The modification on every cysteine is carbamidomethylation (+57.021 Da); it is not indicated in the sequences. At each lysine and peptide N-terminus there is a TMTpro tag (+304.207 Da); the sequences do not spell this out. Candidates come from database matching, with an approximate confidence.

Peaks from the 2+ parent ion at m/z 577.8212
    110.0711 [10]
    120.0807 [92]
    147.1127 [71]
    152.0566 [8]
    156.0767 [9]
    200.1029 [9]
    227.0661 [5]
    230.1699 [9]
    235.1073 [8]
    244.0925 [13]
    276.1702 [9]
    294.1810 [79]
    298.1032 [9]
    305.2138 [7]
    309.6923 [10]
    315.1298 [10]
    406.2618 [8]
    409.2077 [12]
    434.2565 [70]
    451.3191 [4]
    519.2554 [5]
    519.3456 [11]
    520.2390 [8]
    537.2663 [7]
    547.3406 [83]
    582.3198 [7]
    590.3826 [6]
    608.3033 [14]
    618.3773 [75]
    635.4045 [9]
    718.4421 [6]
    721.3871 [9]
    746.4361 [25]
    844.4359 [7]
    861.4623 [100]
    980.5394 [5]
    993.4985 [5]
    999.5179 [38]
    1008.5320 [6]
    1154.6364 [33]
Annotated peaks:
mz,ion
276.1702,y2
537.2663,y5
608.3033,y6
721.3871,y7
434.2565,b1
547.3406,b2
618.3773,b3
980.5394,b7
519.2554,y5-H2O
520.2390,y5-NH3
861.4623,b6-H2O
406.2618,a1
519.3456,a2
590.3826,a3
1154.6364,parent
305.2138,cleaved tag
Assignment: ELASSSTR
Assignment confidence: very strong
Close rivals: -
PTMs: only the fixed ones
Formula: C41[13C]7H84N12[15N]2O18
Share of listed intensity explained: 49%
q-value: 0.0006
Species: Rattus norvegicus
Precursor neutral mass: 1153.628 Da

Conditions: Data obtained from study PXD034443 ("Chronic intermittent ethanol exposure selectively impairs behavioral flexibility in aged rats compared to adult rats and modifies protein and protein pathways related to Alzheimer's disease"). Taxonomy: Rattus norvegicus. Sample conditions: material: hippocampus; time: young adult (8 weeks old at start); extract: phosphopeptide enrichment; tmt mix: ethanol gavage and water gavage rats; fraction: 10. Enzyme used for proteolysis: trypsin. Instrument for these spectra: Q Exactive HF.